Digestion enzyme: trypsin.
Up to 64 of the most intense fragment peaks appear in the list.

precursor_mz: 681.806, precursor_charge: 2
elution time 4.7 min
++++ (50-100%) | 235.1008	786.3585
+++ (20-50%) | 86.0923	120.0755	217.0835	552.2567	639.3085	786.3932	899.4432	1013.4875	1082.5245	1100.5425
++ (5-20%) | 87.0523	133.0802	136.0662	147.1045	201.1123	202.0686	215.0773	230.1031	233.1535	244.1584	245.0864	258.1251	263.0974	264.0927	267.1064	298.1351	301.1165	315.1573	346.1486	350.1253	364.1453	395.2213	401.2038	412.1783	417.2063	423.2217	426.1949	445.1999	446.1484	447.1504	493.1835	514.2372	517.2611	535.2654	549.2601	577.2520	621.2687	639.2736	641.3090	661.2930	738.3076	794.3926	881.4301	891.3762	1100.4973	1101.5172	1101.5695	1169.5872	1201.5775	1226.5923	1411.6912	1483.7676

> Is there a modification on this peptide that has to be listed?
No modification to report.

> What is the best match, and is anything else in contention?
#1 DFSNLFSEFEK - very strong, 99%

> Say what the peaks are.
- y3, 423.2217
- y4, 552.2567
- y5, 639.3085
- y6, 786.3585
- y7, 899.4432
- y8, 1013.4875
- y9, 1100.5425
- b2, 263.0974
- b3, 350.1253
- b5, 577.2520
- y7-H2O, 881.4301
- y9-H2O, 1082.5245
- b2-H2O, 245.0864
- b4-NH3, 447.1504
- a5, 549.2601
- int(FSE), 364.1453

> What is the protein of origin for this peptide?
Putative peroxiredoxin bcp (B0X64_10115, A0A4Y4XCE0, Helicobacter pylori), residues 52 to 62.

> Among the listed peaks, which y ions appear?
y3, y4, y5, y6, y7, y8 and y9.